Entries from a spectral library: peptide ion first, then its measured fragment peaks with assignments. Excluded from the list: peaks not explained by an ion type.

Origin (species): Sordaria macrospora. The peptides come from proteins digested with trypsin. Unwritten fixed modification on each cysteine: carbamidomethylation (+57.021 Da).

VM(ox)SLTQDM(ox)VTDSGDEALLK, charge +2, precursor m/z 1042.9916
(183.113, 8%) <b2-CH4SO> / (201.124, 4%) <SL internal> / (230.112, 4%) <TQ internal> / (247.111, 66%) <b2> / (260.197, 23%) <y2>
(270.144, 10%) <b3-CH4SO> / (302.171, 4%) <SLT internal> / (316.132, 41%) <b3-H2O> / (334.143, 57%) <b3> / (348.159, 8%) <M(ox)SL internal>
(373.280, 17%) <y3> / (419.232, 10%) <a4> / (429.216, 24%) <b4-H2O> / (444.321, 20%) <y4> / (447.228, 13%) <b4>
(530.264, 15%) <b5-H2O> / (548.275, 5%) <b5> / (573.356, 27%) <y5> / (658.322, 7%) <b6-H2O> / (745.408, 24%) <y7>
(773.344, 5%) <b7-H2O> / (791.359, 14%) <b7> / (832.439, 53%) <y8> / (911.424, 8%) <y17-NH3²⁺> / (947.465, 30%) <y9>
(1034.474, 5%) <prec-NH3²⁺> / (1037.451, 6%) <b9> / (1048.518, 100%) <y10> / (1147.587, 40%) <y11> / (1294.632, 20%) <y12>
(1409.649, 39%) <y13> / (1520.661, 12%) <y14-NH3> / (1537.693, 9%) <y14> / (1621.712, 6%) <y15-NH3> / (1638.746, 20%) <y15>
(1821.818, 4%) <y17-NH3> / (1838.854, 21%) <y17>
Confidence: high, 99%

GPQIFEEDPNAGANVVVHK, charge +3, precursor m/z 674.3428
(155.081, 14%) <b2> / (184.108, 5%) <PN-CO internal> / (212.102, 29%) <PN internal> / (226.118, 12%) <PQ internal> / (233.165, 7%) <IF-CO internal>
(237.134, 11%) <VH internal> / (249.123, 18%) <FE-CO internal> / (261.160, 3%) <IF internal> / (265.130, 4%) <b3-H2O> / (266.161, 16%) <y2-H2O>
(277.118, 29%) <FE internal> / (283.140, 55%) <b3> / (284.172, 41%) <y2> / (327.129, 4%) <DPN internal> / (339.202, 3%) <PQI internal>
(356.108, 8%) <EED-H2O internal> / (368.229, 27%) <a4> / (374.117, 4%) <EED internal> / (383.240, 26%) <y3> / (396.224, 29%) <b4>
(406.161, 4%) <FEE internal> / (482.309, 23%) <y4> / (515.298, 10%) <a5> / (521.191, 20%) <FEED internal> / (543.292, 16%) <b5>
(581.374, 10%) <y5> / (672.338, 6%) <b6> / (695.420, 27%) <y6> / (731.355, 5%) <y14-NH3²⁺> / (766.453, 14%) <y7>
(801.377, 8%) <b7> / (823.478, 81%) <y8> / (894.518, 31%) <y9> / (898.385, 4%) <b8-H2O> / (899.369, 4%) <b8-NH3>
(916.402, 28%) <b8> / (1008.555, 14%) <y10> / (1088.575, 29%) <y11-NH3> / (1105.614, 100%) <y11>
Confidence: high, 99%

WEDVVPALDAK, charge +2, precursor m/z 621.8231
(86.094, 24%) <imm(L/I)> / (129.102, 11%) <y1-H2O> / (130.086, 2%) <y1-NH3> / (147.113, 8%) <y1> / (159.091, 48%) <imm(W)>
(169.097, 5%) <PA internal> / (201.123, 2%) <y2-NH3> / (218.150, 10%) <y2> / (229.118, 3%) <LD internal> / (282.180, 5%) <PAL internal>
(288.135, 13%) <a2> / (316.129, 14%) <b2> / (333.176, 8%) <y3> / (344.144, 3%) <EDV internal> / (397.208, 21%) <PALD internal>
(431.155, 16%) <b3> / (446.260, 7%) <y4> / (468.244, 9%) <PALDA internal> / (502.227, 6%) <a4> / (517.298, 2%) <y5>
(530.227, 5%) <b4> / (596.336, 5%) <y6-H2O> / (614.350, 100%) <y6> / (713.418, 29%) <y7> / (812.484, 11%) <y8>
(927.514, 36%) <y9> / (1056.553, 15%) <y10>
Confidence: high, 99%

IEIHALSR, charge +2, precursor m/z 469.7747
(84.045, 6%) <imm(E-H2O)> / (86.097, 96%) <imm(L/I)> / (102.055, 7%) <imm(E)> / (110.071, 42%) <imm(H)> / (112.087, 2%) <imm(R-NH3)>
(158.092, 3%) <y1-NH3> / (173.129, 10%) <LS-CO internal> / (175.119, 16%) <y1> / (201.123, 2%) <LS internal> / (209.103, 6%) <HA internal>
(215.139, 43%) <a2> / (223.155, 7%) <IH-CO internal> / (243.134, 65%) <b2> / (245.125, 2%) <y2-NH3> / (251.150, 12%) <IH internal>
(262.150, 9%) <y2> / (292.169, 100%) <y5²⁺> / (322.187, 6%) <IHA internal> / (348.710, 40%) <y6²⁺> / (362.181, 2%) <EIH-H2O internal>
(375.234, 17%) <y3> / (380.193, 2%) <EIH internal> / (404.226, 25%) <y7-H2O²⁺> / (413.233, 17%) <y7²⁺> / (446.271, 78%) <y4>
(465.281, 5%) <a4> / (493.279, 2%) <b4> / (564.312, 2%) <b5> / (583.332, 77%) <y5> / (696.414, 43%) <y6>
(825.459, 13%) <y7>
Confidence: high, 99%

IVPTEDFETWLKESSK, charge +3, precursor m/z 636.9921
(147.112, 14%) <y1> / (159.091, 22%) <imm(W)> / (171.112, 21%) <PT-CO internal> / (185.165, 100%) <a2> / (199.107, 17%) <PT internal>
(213.160, 30%) <b2> / (231.097, 3%) <TE internal> / (234.144, 5%) <y2> / (245.076, 3%) <ED internal> / (277.118, 3%) <FE internal>
(310.140, 11%) <PTE-H2O internal> / (321.175, 19%) <y3> / (328.150, 10%) <PTE internal> / (443.175, 23%) <PTED internal> / (450.219, 18%) <y4>
(493.193, 4%) <TEDF internal> / (578.318, 31%) <y5> / (590.245, 9%) <PTEDF internal> / (691.398, 27%) <y6> / (719.284, 8%) <PTEDFE internal>
(749.855, 7%) <y12²⁺> / (800.377, 8%) <y13²⁺> / (848.903, 12%) <y14²⁺> / (877.478, 17%) <y7> / (978.533, 19%) <y8>
(1107.559, 10%) <y9> / (1108.562, 12%) <y9 13C> / (1254.625, 10%) <y10> / (1255.628, 12%) <y10 13C> / (1369.672, 4%) <y11>
Confidence: high, 99%